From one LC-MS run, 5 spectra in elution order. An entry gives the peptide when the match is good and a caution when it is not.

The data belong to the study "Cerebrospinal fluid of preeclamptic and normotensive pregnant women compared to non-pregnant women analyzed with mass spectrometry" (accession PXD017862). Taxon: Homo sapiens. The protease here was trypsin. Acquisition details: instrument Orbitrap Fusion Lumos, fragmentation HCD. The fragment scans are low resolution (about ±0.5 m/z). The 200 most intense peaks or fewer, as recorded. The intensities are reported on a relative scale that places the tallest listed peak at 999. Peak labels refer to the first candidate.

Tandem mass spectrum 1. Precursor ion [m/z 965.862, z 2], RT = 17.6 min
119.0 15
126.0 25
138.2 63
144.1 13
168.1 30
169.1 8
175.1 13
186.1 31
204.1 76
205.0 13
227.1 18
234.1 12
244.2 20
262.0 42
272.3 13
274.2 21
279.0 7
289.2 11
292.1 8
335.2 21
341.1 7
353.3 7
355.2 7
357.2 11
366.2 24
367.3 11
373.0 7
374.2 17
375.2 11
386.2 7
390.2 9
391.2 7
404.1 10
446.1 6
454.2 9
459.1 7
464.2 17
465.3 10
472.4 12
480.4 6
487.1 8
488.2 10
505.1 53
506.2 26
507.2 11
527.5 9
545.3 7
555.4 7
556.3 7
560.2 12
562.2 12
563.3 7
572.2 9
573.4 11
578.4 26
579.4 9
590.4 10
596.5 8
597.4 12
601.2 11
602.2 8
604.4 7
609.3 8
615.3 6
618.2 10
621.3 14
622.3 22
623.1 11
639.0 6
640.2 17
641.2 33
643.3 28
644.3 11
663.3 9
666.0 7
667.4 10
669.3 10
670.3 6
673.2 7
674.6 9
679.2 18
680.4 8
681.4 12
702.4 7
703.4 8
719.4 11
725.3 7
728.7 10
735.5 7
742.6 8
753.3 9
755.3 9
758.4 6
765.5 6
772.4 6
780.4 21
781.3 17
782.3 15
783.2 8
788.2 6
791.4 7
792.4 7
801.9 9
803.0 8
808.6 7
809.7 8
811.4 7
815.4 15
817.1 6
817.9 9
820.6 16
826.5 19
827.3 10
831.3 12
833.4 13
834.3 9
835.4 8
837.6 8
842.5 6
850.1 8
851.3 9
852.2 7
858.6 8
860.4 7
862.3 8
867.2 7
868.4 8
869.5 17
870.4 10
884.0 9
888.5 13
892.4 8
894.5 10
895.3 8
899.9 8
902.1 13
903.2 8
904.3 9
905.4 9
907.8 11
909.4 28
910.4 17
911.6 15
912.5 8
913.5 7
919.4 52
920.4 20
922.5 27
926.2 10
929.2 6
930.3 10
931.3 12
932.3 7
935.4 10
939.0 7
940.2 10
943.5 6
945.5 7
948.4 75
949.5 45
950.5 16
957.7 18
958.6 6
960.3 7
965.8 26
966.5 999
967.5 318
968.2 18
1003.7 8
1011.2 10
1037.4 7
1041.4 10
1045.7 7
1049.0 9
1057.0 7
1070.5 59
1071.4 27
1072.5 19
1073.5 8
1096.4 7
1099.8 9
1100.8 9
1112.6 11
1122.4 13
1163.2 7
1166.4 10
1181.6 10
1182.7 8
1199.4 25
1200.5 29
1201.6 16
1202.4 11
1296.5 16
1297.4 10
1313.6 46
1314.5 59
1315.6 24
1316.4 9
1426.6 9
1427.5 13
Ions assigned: 175.1 = y_1 | 234.1 = a_2 | 262.0 = b_2 | 335.2 = y_2 | 373.0 = b_3-NH3 | 390.2 = b_3 | 464.2 = y_3 | 487.1 = b_4-H2O | 488.2 = b_4-NH3 | 505.1 = b_4 | 601.2 = b_5-NH3 | 618.2 = b_5 | 1070.5 = y_8 | 1071.4 = y_8 13C | 1199.4 = y_9 | 1313.6 = y_10 | 1426.6 = y_11
First choice: TC(cam)QDINEC(cam)ETTN(deam)EC(cam)R (possible)

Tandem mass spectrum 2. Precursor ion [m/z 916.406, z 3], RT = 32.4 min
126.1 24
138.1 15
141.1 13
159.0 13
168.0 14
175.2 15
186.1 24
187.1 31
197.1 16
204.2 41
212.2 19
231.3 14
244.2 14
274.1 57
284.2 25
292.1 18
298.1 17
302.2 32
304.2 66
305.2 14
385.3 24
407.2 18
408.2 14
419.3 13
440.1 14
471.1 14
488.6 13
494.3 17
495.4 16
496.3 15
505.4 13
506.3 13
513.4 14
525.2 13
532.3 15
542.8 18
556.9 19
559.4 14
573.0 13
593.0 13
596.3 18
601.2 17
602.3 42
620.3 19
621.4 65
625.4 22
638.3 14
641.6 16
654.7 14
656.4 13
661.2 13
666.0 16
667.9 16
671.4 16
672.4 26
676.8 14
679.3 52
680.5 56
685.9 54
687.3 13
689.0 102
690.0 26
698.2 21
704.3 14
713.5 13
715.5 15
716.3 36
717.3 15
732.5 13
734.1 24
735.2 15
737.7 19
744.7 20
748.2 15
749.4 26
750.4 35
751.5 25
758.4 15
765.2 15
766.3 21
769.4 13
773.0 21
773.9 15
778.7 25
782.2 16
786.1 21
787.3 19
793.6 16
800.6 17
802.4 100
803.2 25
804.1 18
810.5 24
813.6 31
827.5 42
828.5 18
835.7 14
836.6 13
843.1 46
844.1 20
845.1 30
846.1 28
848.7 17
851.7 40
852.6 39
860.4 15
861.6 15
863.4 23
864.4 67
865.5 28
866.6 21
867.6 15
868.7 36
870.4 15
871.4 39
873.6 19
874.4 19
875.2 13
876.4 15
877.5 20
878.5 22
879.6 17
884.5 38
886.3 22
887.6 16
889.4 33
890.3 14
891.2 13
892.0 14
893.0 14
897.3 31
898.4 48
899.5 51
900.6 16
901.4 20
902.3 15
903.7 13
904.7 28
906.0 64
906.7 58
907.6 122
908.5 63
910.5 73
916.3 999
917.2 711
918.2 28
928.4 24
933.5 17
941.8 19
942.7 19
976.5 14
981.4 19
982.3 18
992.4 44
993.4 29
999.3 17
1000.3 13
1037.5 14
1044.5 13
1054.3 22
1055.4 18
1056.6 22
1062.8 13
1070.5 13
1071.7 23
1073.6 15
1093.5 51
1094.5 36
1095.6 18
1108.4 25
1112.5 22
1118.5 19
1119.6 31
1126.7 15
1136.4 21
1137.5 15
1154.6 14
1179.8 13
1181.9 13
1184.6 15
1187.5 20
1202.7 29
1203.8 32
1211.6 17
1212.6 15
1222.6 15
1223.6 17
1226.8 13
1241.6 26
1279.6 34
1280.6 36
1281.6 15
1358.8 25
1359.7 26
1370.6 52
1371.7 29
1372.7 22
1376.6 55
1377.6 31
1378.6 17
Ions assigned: 159.0 = a_2 | 175.2 = y_1 | 187.1 = b_2 | 274.1 = a_3 | 304.2 = y_2 | 419.3 = y_3 | 532.3 = y_4 | 621.4 = b_11²⁺ | 679.3 = y_5 | 685.9 = b_12²⁺ | 689.0 = y_12²⁺ | 716.3 = b_7-H2O | 717.3 = b_7-H2O 13C | 750.4 = y_6 | 827.5 = b_15²⁺ | 864.4 = y_7 | 865.5 = y_7 13C | 874.4 = y_15²⁺ | 992.4 = y_8 | 993.4 = y_8 13C | 1071.7 = y_18²⁺ | 1093.5 = y_9 | 1112.5 = b_10 | 1222.6 = y_10 | 1241.6 = b_11 | 1279.6 = y_11 | 1280.6 = y_22²⁺ | 1370.6 = b_12 | 1371.7 = b_12 13C | 1376.6 = y_12 | 1377.6 = y_12 13C
First choice: GEDSSEEKHLEEPGETQNAFLN(deam)ER selected as M+1 (probable)
PTMs: deamidation on N22; Species: Homo sapiens; Order not fixed by the main ion series: G1-E2, D3-E6, E7-H9

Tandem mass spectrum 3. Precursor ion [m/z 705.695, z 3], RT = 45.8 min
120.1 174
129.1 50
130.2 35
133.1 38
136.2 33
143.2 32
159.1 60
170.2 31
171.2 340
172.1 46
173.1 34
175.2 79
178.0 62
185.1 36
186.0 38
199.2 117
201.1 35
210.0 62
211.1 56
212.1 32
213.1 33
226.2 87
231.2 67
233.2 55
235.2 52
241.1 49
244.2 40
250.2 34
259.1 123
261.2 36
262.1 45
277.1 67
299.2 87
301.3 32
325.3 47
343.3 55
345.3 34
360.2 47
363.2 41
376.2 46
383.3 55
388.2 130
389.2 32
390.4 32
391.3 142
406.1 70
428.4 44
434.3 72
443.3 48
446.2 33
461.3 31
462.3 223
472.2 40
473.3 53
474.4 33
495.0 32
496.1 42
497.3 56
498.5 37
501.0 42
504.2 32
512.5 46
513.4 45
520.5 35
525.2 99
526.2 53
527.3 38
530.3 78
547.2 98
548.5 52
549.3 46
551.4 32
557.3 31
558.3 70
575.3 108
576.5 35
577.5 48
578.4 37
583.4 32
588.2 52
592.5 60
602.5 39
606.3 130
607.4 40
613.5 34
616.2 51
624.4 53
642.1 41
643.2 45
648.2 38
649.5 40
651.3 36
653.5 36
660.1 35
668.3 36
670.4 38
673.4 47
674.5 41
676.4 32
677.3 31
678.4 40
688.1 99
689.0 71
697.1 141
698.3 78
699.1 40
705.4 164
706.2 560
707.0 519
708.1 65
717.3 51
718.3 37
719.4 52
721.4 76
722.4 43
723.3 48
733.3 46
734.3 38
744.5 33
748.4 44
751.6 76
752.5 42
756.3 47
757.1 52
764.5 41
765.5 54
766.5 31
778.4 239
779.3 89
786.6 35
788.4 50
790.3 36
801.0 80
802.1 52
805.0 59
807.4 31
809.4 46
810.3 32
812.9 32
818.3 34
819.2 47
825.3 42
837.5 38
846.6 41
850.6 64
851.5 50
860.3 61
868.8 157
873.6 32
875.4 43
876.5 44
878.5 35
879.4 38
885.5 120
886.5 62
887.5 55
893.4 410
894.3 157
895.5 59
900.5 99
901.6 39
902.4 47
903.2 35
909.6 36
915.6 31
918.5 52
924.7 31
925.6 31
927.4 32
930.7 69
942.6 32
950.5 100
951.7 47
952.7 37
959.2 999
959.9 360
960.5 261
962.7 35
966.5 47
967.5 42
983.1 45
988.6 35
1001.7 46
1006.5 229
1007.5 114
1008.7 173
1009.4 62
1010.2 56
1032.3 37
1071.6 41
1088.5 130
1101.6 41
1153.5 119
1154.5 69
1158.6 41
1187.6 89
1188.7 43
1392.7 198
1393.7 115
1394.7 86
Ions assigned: 171.2 = a_2 | 175.2 = y_1 | 199.2 = b_2 | 388.2 = a_5 | 688.1 = y_11-H2O²⁺ | 697.1 = y_11²⁺ | 723.3 = b_8 | 788.4 = y_6 | 885.5 = y_7 | 886.5 = y_7 13C | 893.4 = y_15-H2O²⁺ or y_15-NH3²⁺ | 959.2 = y_17²⁺ | 1008.7 = y_18²⁺ | 1071.6 = y_8 | 1158.6 = y_9 | 1392.7 = y_11 | 1393.7 = y_11 13C
First choice: VVGGCVAHPHSWPWQVSLR (confident)
PTMs: none; Species: Homo sapiens; Order not fixed by the main ion series: G3-H8, P9-H10, W14-L18

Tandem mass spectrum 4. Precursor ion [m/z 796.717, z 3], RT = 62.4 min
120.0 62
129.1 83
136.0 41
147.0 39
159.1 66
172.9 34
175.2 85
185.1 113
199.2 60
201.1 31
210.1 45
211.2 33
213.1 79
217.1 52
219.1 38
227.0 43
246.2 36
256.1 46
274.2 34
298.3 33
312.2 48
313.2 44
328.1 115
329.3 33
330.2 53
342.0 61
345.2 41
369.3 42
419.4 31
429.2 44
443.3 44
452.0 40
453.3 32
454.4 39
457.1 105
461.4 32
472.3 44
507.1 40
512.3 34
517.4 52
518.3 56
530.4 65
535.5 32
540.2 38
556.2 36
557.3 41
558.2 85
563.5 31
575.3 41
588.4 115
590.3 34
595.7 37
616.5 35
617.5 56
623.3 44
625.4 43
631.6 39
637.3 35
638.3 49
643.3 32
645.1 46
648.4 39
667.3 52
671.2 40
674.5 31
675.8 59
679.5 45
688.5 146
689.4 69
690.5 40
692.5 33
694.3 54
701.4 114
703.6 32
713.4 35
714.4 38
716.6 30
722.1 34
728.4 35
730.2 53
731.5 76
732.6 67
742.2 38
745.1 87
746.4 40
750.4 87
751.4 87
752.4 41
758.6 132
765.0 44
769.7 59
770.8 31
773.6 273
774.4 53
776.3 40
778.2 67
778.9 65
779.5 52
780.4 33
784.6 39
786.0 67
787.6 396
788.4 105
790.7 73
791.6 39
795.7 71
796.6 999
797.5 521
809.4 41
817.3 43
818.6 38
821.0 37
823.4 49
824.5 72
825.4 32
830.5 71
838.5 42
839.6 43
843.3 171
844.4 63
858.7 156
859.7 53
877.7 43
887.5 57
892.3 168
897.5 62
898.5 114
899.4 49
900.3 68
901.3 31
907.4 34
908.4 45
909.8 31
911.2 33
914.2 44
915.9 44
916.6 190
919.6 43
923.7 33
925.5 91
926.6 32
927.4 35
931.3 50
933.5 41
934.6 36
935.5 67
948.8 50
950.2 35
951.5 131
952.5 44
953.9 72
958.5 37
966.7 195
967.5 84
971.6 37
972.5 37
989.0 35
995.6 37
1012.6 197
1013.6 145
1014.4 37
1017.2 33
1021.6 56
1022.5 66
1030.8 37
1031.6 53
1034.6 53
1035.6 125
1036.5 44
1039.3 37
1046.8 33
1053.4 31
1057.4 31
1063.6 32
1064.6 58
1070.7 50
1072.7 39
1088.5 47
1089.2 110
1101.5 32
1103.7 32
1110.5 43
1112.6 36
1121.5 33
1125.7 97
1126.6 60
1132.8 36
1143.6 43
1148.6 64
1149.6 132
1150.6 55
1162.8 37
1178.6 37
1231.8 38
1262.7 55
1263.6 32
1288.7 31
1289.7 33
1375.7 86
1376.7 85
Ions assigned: 136.0 = immonium Y | 175.2 = y_1 | 185.1 = a_2 | 213.1 = b_2 | 328.1 = b_3 | 457.1 = b_4 | 517.4 = y_4 | 558.2 = b_5 | 563.5 = y_10²⁺ | 588.4 = y_5 | 688.5 = y_12²⁺ | 701.4 = y_6 | 730.2 = b_7 | 745.1 = y_13²⁺ | 758.6 = y_21³⁺ | 773.6 = y_14²⁺ | 838.5 = y_7 | 843.3 = b_8 | 858.7 = y_16²⁺ | 892.3 = b_17-H2O²⁺ or b_17-NH3²⁺ | 900.3 = b_9 | 901.3 = b_9 13C | 925.5 = y_8 | 926.6 = y_8 13C | 966.7 = y_18²⁺ | 1012.6 = y_9 | 1125.7 = y_10 | 1126.6 = y_10 13C | 1288.7 = y_11 | 1375.7 = y_12
First choice: DPDQ(deam)TDGLGLSYLSSHIANVER (probable)
PTMs: deamidation on Q4; Species: Homo sapiens; Order not fixed by the main ion series: N19-E21

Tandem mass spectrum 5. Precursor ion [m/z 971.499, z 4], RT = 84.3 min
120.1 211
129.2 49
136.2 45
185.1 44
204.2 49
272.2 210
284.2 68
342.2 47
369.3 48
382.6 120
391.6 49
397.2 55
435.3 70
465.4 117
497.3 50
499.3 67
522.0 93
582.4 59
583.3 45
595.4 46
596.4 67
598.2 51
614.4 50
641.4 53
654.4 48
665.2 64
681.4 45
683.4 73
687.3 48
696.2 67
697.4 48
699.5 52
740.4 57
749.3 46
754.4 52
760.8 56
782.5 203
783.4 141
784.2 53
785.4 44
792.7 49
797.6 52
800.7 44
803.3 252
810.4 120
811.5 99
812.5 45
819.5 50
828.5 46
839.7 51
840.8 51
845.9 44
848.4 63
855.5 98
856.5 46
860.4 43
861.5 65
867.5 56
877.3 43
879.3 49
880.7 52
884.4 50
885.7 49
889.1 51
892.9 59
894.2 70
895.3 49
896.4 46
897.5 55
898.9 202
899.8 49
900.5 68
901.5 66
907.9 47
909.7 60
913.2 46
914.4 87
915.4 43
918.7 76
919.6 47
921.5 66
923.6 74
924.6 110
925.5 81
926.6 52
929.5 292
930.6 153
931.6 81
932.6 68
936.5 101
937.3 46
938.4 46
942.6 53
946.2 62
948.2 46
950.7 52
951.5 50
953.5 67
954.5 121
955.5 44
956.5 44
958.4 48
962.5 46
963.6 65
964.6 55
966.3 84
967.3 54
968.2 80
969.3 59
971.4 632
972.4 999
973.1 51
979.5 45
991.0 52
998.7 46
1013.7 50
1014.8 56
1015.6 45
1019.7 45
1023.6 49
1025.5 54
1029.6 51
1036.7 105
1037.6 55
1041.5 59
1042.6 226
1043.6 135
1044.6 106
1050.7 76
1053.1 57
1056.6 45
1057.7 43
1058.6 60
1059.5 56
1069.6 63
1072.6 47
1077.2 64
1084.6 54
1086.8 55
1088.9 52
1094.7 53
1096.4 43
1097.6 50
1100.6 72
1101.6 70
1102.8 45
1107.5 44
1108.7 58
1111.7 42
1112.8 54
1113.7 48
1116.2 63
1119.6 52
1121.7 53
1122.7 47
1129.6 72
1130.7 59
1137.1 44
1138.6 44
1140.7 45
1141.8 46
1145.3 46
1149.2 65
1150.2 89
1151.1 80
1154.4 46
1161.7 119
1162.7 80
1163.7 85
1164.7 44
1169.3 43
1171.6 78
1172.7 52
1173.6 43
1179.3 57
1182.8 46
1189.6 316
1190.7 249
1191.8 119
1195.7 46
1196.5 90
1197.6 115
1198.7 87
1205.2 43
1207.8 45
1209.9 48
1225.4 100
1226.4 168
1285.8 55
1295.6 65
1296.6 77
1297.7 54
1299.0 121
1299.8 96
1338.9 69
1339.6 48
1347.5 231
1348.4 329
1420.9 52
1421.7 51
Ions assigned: 120.1 = immonium F | 136.2 = immonium Y | 272.2 = y_2 | 435.3 = y_3 | 465.4 = b_9²⁺ | 499.3 = b_5 | 582.4 = y_4 | 596.4 = b_6 | 683.4 = b_7 | 782.5 = b_8 | 810.4 = y_6 | 929.5 = b_9 | 930.6 = b_9 13C | 963.6 = y_17²⁺ | 1036.7 = y_8 | 1037.6 = y_8 13C | 1042.6 = b_10 | 1043.6 = b_10 13C | 1084.6 = y_19²⁺ | 1086.8 = b_20²⁺ | 1149.2 = y_20²⁺ | 1189.6 = b_11 | 1190.7 = b_11 13C | 1196.5 = y_9 | 1295.6 = y_10 | 1299.0 = y_23²⁺ | 1347.5 = y_24²⁺ | 1420.9 = y_25²⁺
First choice: RTVAAPSVFIFPPSDEQ(deam)LKSGTASVVC(cam)LLNNFYPR selected as M+1 (unlikely); or RTVAAPSVFIFPPSDEQLKSGTASVVC(cam)LLN(deam)NFYPR selected as M+1 (unlikely); or RTVAAPSVFIFPPSDEQ(deam)LKSGTASVVC(cam)LLN(deam)NFYPR (unlikely)